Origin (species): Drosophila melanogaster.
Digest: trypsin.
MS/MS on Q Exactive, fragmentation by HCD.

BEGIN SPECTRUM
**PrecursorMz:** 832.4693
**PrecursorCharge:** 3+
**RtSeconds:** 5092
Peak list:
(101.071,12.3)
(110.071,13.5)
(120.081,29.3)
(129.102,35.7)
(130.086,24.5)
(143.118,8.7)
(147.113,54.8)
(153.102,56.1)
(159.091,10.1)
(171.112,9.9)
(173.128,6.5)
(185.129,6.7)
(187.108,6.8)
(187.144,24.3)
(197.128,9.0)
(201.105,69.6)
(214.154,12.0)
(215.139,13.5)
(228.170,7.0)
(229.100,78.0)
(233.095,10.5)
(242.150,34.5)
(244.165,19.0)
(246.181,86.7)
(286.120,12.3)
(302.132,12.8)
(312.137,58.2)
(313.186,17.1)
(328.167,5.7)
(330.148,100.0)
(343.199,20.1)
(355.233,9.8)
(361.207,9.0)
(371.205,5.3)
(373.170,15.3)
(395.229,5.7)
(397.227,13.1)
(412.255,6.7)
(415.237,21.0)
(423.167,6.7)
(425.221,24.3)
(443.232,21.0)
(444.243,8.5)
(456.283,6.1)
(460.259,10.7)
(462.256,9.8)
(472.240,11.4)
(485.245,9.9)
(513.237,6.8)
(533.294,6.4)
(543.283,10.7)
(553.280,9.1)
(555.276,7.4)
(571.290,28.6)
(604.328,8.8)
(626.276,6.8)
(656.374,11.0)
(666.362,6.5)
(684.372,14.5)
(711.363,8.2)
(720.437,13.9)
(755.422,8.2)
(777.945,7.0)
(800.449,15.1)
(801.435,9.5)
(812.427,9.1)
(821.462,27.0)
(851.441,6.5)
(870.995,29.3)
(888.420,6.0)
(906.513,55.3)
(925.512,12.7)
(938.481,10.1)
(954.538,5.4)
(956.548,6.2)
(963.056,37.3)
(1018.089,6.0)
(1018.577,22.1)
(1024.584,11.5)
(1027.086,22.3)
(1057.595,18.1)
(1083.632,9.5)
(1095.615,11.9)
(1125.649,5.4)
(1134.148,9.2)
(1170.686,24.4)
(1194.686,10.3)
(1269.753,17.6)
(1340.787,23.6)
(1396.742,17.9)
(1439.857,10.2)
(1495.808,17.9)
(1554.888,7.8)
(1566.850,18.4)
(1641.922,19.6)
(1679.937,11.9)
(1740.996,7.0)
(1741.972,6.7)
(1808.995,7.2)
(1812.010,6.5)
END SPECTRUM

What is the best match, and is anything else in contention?
PMTIQLAVSDVAVLTRPVAATDVK 99%

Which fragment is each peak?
{"330.148": "b(3)", "246.181": "y(2)", "229.100": "b(2)", "201.105": "a(2)", "312.137": "b(3)-H2O", "906.513": "y(18)++", "147.113": "y(1)", "963.056": "y(19)++", "129.102": "y(1)-H2O", "242.150": "int IQ", "870.995": "y(17)++", "571.290": "b(5)", "821.462": "y(16)++", "130.086": "y(1)-NH3", "1170.686": "y(11)", "187.144": "int TI-CO", "425.221": "b(4)-H2O", "1340.787": "y(13)", "1027.086": "y(20)++", "1018.577": "y(20)-NH3++", "415.237": "a(4)", "443.232": "b(4)", "343.199": "y(3)-H2O", "1641.922": "y(16)", "1057.595": "y(10)", "1269.753": "y(12)", "313.186": "int QLA", "373.170": "int AVSD", "800.449": "y(8)", "684.372": "b(6)", "720.437": "y(14)++", "215.139": "int TI", "302.132": "int VSD", "101.071": "immonium Q", "214.154": "int IQ-CO", "233.095": "int MT", "1439.857": "y(14)", "171.112": "int AV", "355.233": "int IQL", "462.256": "y(4)", "1083.632": "y(21)++", "1134.148": "y(22)++", "553.280": "b(5)-H2O", "361.207": "y(3)", "197.128": "int PV", "604.328": "y(6)", "143.118": "int AV-CO", "444.243": "y(4)-H2O", "1554.888": "y(15)", "555.276": "int PVAATD", "228.170": "y(2)-H2O", "1740.996": "y(17)", "777.945": "y(15)++", "187.108": "int VS", "185.129": "int LA", "412.255": "int QLAV", "1812.010": "y(18)", "666.362": "b(6)-H2O", "533.294": "y(5)", "956.548": "y(9)", "456.283": "int TIQL", "1018.089": "y(20)-H2O++", "954.538": "y(19)-NH3++", "1125.649": "y(22)-NH3++"}

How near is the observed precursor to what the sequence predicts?
The calculated m/z equals 832.4682; accordingly, the error equals +1.3 ppm.

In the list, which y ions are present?
y1, y2, y3, y4, y5, y6, y8, y9, y10, y11, y12, y13, y14, y15, y16, y17, y18, y19, y20, y21 and y22.